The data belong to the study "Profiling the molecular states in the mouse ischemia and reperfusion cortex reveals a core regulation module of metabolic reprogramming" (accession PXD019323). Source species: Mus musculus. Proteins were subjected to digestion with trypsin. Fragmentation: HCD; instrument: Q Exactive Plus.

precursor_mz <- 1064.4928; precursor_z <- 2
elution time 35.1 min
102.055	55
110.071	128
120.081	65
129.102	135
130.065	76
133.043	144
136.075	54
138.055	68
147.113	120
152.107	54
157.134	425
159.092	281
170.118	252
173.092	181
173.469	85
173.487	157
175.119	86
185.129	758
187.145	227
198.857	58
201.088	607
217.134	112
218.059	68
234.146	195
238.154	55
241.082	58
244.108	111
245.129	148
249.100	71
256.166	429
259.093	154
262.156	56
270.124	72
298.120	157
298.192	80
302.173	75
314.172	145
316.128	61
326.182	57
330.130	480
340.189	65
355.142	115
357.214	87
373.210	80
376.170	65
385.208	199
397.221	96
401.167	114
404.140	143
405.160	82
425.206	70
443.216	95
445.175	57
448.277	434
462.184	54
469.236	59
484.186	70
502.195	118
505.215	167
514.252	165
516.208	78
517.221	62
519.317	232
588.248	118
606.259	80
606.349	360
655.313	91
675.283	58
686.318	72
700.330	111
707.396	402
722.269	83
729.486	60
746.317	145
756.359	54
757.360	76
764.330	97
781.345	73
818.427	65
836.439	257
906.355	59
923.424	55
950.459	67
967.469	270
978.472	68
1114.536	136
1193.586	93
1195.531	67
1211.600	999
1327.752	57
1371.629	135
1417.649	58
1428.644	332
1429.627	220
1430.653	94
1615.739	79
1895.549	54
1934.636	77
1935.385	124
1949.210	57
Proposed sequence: ALAEEWGC(cam)PFMETSAK(hib)SK (probable, 90%)
Modifications: carbamidomethylation on C8 and hydroxyisobutyrylation on K16
Formula: C93H142N22O31S2
Theoretical neutral mass: 2126.9653 Da
Precursor error: +2.7 ppm
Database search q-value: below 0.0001
Protein: Ras-related protein Rap-2a (Rap2a, Q80ZJ1)
Protein positions: 133-150
Fragment assignments: y1 at 147.113 | y2 at 234.146 | y3 at 448.277 | y4 at 519.317 | y5 at 606.349 | y6 at 707.396 | y7 at 836.439 | y8 at 967.469 | y9 at 1114.536 | y10 at 1211.600 | y11 at 1371.629 | y11++ at 686.318 | y12 at 1428.644 | b2 at 185.129 | b3 at 256.166 | b4 at 385.208 | b5 at 514.252 | b6 at 700.330 | b7 at 757.360 | y1-H2O at 129.102 | y7-H2O at 818.427 | y8-NH3 at 950.459 | y10-H2O at 1193.586 | b3-H2O at 238.154 | a2 at 157.134 | a4 at 357.214 | int(AE-CO) at 173.092 | int(AE) at 201.088 | int(PF-CO) at 217.134 | int(GC(cam)) at 218.059 | int(EE-H2O) at 241.082 | int(WG) at 244.108 | int(PF) at 245.129 | int(EE) at 259.093 | int(EW-H2O) at 298.120 | int(K(hib)S) at 302.173 | int(LAE) at 314.172 | int(EW) at 316.128 | int(AEE) at 330.130 | int(SAK(hib)) at 373.210 | int(PFM) at 376.170 | int(WGC(cam)) at 404.140 | int(C(cam)PF) at 405.160 | int(LAEE) at 443.216 | int(EEW) at 445.175 | int(GC(cam)PF) at 462.184 | int(EEWG) at 502.195 | int(PFME) at 505.215 | int(AEEW) at 516.208 | int(PFMET) at 606.259 | imm E at 102.055 | imm F at 120.081 | imm C(cam) at 133.043 | imm W at 159.092